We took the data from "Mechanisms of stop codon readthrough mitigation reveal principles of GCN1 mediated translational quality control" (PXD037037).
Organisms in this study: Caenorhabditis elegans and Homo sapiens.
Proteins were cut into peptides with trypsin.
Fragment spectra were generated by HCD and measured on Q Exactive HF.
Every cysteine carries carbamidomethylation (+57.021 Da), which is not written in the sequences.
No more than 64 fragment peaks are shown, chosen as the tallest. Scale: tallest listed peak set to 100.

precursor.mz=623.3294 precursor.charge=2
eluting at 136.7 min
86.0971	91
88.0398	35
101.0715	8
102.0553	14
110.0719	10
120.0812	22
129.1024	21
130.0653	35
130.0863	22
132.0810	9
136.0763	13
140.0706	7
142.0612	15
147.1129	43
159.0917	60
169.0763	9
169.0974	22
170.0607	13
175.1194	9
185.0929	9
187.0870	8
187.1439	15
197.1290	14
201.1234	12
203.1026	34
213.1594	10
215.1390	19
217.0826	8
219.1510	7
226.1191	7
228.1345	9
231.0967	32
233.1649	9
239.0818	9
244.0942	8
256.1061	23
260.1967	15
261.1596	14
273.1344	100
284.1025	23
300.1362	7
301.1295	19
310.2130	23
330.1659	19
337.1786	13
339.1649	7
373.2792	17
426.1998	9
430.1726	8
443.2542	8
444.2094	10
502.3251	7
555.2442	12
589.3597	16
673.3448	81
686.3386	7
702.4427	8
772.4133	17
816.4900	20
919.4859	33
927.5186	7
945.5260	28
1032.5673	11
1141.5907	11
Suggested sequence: NWENLSELIK (prob. 0.99)
Modified residues: none
Matched intensity: 44%
Backbone bonds with an ion: 8 of 9
From protein: Methyltransf_11 domain-containing protein (CELE_K04A8.1, Q94259)
Protein positions: 163-172
Taxon: Caenorhabditis elegans
Observed mass: 1244.644 Da
Peaks accounted for: imm. L/I at 86.0971, imm. E at 102.0553, y1-H2O at 129.1024, y1-NH3 at 130.0863, y1 at 147.1129, imm. W at 159.0917, y2 at 260.1967, a2 at 273.1344, b2-NH3 at 284.1025, b2 at 301.1295, int(LSE) at 330.1659, y3 at 373.2792, b3 at 430.1726, int(ENLS) at 444.2094, y4 at 502.3251, y5 at 589.3597, y6 at 702.4427, y7 at 816.4900, y8-H2O at 927.5186, y8 at 945.5260
Probably co-isolated: LTIFVPQICR (2+), giving y1 at 175.1194, b2 at 215.1390, y5 at 673.3448, y6 at 772.4133, y7 at 919.4859, y8 at 1032.5673